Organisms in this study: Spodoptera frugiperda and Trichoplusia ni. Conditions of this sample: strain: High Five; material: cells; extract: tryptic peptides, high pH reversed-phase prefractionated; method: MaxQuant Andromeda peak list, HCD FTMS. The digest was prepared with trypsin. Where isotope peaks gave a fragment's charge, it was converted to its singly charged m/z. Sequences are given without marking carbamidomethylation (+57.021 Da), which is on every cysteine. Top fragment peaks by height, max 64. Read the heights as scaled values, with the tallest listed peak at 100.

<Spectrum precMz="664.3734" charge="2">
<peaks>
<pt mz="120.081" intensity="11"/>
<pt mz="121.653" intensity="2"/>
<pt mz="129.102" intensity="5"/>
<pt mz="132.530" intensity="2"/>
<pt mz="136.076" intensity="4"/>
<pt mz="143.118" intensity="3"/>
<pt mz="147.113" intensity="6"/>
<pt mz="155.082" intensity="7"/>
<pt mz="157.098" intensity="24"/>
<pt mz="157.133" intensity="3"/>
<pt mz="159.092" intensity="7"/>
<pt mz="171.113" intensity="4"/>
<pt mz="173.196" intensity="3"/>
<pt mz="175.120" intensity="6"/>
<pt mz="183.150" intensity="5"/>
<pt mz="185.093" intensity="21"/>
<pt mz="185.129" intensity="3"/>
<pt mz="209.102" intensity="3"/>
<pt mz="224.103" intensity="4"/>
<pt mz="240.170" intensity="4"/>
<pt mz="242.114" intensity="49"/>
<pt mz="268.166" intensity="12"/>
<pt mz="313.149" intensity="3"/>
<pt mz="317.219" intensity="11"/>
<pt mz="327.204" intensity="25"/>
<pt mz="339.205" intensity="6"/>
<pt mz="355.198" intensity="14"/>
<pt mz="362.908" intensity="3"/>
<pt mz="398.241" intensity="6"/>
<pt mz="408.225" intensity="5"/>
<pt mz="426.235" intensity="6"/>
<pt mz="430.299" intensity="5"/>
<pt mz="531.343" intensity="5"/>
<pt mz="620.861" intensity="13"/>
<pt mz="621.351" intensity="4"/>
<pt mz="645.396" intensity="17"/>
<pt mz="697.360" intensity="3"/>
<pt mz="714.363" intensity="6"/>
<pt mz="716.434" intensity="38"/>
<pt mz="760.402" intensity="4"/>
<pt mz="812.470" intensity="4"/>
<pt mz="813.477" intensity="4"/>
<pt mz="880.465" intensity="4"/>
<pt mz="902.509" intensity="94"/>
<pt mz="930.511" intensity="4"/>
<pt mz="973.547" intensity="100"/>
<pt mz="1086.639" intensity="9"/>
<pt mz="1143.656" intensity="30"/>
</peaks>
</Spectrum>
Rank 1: SPGLAWANTLGIK [very strong, 99%]
Precursor error: +2.0 ppm | Matched intensity: 87% | Bonds covered: 11 of 12 | Protein: Uncharacterized protein LOC113504712 (LOC113504712, A0A7E5WQB0) | Species: Trichoplusia ni | Residues whose order the peaks leave open: G11-I12
Annotated peaks:
* 129.102 = y1-H2O
* 143.118 = GL-CO internal
* 147.113 = y1
* 155.082 = PG internal
* 157.098 = a2
* 157.133 = LA-CO internal
* 159.092 = immonium W
* 171.113 = GL internal
* 185.093 = b2
* 185.129 = LA internal
* 224.103 = b3-H2O
* 242.114 = b3
* 268.166 = PGL internal
* 317.219 = y3
* 327.204 = a4
* 339.205 = PGLA internal
* 355.198 = b4
* 398.241 = a5
* 408.225 = b5-H2O
* 426.235 = b5
* 430.299 = y4
* 531.343 = y5
* 620.861 = y12²⁺
* 645.396 = y6
* 716.434 = y7
* 902.509 = y8
* 973.547 = y9
* 1086.639 = y10
* 1143.656 = y11